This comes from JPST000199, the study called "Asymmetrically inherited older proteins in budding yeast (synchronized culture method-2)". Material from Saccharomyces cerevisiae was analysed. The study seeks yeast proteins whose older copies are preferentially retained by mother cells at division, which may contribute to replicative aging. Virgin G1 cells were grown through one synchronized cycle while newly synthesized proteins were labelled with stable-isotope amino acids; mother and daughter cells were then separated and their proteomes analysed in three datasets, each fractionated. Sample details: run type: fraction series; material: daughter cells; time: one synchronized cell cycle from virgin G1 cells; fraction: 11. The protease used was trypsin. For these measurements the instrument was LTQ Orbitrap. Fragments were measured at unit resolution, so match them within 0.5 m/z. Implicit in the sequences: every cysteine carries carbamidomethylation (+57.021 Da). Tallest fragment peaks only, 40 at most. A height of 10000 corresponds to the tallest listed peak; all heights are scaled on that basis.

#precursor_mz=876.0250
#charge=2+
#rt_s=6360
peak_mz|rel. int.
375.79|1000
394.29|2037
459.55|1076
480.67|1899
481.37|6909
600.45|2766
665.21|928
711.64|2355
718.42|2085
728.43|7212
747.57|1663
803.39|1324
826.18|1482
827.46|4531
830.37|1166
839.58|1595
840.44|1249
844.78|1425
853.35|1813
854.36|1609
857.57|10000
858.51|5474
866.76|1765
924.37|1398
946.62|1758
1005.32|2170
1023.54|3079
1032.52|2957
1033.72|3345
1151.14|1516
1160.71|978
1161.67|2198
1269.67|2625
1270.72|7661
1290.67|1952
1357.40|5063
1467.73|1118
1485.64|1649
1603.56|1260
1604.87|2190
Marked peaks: no ion series assigned
Candidates, best first: unknown
Neutral mass: 1750.035 Da